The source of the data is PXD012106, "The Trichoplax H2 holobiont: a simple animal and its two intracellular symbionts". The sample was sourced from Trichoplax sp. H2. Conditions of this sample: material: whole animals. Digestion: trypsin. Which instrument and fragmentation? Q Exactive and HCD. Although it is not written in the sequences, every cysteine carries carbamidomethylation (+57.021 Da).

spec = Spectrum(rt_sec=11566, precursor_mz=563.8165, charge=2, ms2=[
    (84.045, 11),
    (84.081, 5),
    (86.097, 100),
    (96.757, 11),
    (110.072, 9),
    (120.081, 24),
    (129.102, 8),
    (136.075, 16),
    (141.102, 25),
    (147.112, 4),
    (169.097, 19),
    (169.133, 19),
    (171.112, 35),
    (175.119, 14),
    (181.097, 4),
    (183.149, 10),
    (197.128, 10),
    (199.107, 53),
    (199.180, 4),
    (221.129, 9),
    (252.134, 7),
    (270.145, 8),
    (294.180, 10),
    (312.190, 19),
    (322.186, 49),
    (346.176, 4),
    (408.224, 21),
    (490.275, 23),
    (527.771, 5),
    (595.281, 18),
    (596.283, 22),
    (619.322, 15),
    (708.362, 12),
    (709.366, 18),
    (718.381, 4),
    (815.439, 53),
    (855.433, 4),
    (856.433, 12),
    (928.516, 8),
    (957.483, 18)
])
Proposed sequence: TPLPVEPFAR
Estimated confidence: very high, 99%
Alternatives: none close
Modified residues: none
Molecular formula: C53H83N13O14
Monoisotopic mass: 1125.6182 Da
Error: +0.2 ppm
Intensity explained: 59%
Cleavages seen: 6 of 9
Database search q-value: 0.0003
Source protein: FAD-dependent oxidoreductase domain-containing protein 1 (TRIADDRAFT_50587, B3S2T5)
Order not fixed by the main ion series: T1-P2, P7-A9
Explained peaks:
175.119: y1
490.275: y4
619.322: y5
718.381: y6
815.439: y7
408.224: y7^2+
928.516: y8
199.107: b2
312.190: b3
181.097: b2-H2O
294.180: b3-H2O
171.112: a2
169.133: internal-PV-CO
197.128: internal-PV
84.045: E-H2O immonium
86.097: L/I immonium
120.081: F immonium
Probable co-eluting peptide: APTFLGTDFR [z=2] - b2 169.097, b3 270.145, y2 322.186, y5 595.281, y6 708.362, y7 855.433